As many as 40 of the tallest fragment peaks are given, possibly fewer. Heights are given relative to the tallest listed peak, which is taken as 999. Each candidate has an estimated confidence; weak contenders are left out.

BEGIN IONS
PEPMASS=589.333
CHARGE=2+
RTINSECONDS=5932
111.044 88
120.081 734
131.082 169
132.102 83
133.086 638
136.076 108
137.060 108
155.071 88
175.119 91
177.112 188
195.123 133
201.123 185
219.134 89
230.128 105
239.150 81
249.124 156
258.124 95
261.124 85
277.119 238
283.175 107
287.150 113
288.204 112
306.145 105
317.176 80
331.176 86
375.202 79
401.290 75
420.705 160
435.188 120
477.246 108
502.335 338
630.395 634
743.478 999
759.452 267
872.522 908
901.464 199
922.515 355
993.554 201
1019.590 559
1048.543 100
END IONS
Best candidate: SAFELQTILR (near certain, 99%)
Modifications: none | Theoretical neutral mass: 1176.6503 Da | Bond coverage: 8 of 9 | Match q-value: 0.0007 | Organism: Homo sapiens | Neutral mass: 1176.651 Da | Order taken from the database: S1-A2
Peak annotations:
120.081,Imm-F
131.082,a2
175.119,y1
249.124,int. FE-CO
277.119,int. FE
288.204,y2
306.145,b3
401.290,y3
435.188,b4
502.335,y4
630.395,y5
743.478,y6
872.522,y7
1019.590,y8
Another precursor seems to contribute: WAYPRQVFI/2 at m/z 590.32, with y1 132.102, b2 258.124, y6 759.452, b7 901.464, y7 922.515, y8 993.554, b8 1048.543

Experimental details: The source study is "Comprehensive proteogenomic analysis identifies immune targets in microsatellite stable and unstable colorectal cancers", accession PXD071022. Sample organism: Homo sapiens. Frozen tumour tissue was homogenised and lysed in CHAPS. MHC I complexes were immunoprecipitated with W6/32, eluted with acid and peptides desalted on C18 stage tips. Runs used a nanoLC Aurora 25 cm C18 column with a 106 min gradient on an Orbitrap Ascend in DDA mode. A protease was not used on the sample before the peptides were measured. Mass spectrometer: Orbitrap Ascend.